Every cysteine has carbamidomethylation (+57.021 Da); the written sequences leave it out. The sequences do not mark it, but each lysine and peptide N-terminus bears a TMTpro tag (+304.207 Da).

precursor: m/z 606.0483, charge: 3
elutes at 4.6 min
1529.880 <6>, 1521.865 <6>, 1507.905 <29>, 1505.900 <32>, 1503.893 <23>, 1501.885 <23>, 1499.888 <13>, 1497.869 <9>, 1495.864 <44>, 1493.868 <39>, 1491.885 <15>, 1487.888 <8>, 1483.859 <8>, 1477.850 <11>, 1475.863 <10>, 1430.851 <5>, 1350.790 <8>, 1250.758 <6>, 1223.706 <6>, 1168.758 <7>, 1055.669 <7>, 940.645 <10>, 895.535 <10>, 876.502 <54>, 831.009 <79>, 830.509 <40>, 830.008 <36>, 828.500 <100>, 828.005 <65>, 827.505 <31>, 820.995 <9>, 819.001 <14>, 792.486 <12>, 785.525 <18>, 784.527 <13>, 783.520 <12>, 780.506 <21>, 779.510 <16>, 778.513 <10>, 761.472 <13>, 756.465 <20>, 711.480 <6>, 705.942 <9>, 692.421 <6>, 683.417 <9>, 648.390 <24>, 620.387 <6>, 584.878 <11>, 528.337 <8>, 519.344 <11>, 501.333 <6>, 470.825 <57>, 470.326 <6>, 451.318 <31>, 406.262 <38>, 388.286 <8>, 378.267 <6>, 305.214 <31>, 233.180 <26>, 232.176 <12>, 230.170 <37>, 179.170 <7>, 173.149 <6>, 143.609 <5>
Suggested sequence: TIELDGKK - secure, 99%
PTMs: only the fixed ones; Formula: C63[13C]21H145N13[15N]6O23; Precursor error: -3.1 ppm; From protein: Ras-related protein Rab-8B (RAB8B, Q92930); Protein positions: 49-56; Species: Homo sapiens; Stretches of unproven order: G6-K7
Interpreted peaks: cleaved tag (305.214), a1 (378.267), b1 (406.262), y1 (451.318), y3++ (470.825), b2-H2O (501.333), b2 (519.344), y4++ (528.337), y5++ (584.878), a3 (620.387), b3 (648.390), b7++ (683.417), y7++ (705.942), b4 (761.472), b5 (876.502), y3 (940.645), y4 (1055.669), y5 (1168.758)

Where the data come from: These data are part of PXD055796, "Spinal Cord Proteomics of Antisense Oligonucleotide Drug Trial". Material from Homo sapiens was analysed. Proteolysis: trypsin. These are HCD spectra acquired on Orbitrap Astral.